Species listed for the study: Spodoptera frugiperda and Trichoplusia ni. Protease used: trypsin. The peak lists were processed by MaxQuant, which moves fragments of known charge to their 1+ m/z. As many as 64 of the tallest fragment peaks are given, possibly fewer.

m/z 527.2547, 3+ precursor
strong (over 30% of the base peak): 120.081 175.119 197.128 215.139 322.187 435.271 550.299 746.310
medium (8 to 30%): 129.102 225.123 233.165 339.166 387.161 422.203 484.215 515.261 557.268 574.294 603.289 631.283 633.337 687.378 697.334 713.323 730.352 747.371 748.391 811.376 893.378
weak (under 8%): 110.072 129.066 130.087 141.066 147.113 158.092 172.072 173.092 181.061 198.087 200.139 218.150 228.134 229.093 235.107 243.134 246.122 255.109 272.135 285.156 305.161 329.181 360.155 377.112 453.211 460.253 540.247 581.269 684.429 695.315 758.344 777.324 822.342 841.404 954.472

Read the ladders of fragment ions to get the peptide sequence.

Precursor at m/z 527.2547 and 3+, hence neutral mass 1578.742 Da.

Beginning at water plus a proton (19.018), read the y ions from the C-terminus:
y1 147.113: +128.095 = K
y2 218.150: +71.037 = A
y4 460.253: +242.103 = tentatively N + Q, order unknown
y5 574.294: +114.041 = N
y6 687.378: +113.084 = L/I
MH+ exceeds the last y ion by 892.37, corresponding to a stretch that the mass alone does not identify

b series, N-terminal end first, starting from the mass of a proton (1.007):
b2 272.135: +271.128 = tentatively D + R, order unknown
b3 387.161: +115.026 = D
b4 484.215: +97.054 = P
b5 631.283: +147.068 = F
b6 746.310: +115.027 = D
b7 893.378: +147.068 = F

Together the steps give [271.128]DPFDFLN[242.103]AK, with each open stretch written as its mass. Mass does not tell L from I, so L stands for either.

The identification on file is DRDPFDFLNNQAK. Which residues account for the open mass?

DR accounts for the 271.128 gap (calc. 271.128).
NQ accounts for the 242.103 gap (calc. 242.102).
The whole peptide comes to 1578.743 Da, against 1578.742 measured.

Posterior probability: 0.99
Identified fragments: 147.11 -> y1+, 218.15 -> y2+, 460.25 -> y4+, 574.29 -> y5+, 687.38 -> y6+, 272.14 -> b2+, 387.16 -> b3+, 484.22 -> b4+, 631.28 -> b5+, 746.31 -> b6+, 893.38 -> b7+, 129.10 -> y1-H2O+, 130.09 -> y1-NH3+, 200.14 -> y2-H2O+, 329.18 -> y3-NH3+, 557.27 -> y5-NH3+, 255.11 -> b2-NH3+, 603.29 -> a5+, 360.16 -> int DPF, 120.08 -> immonium F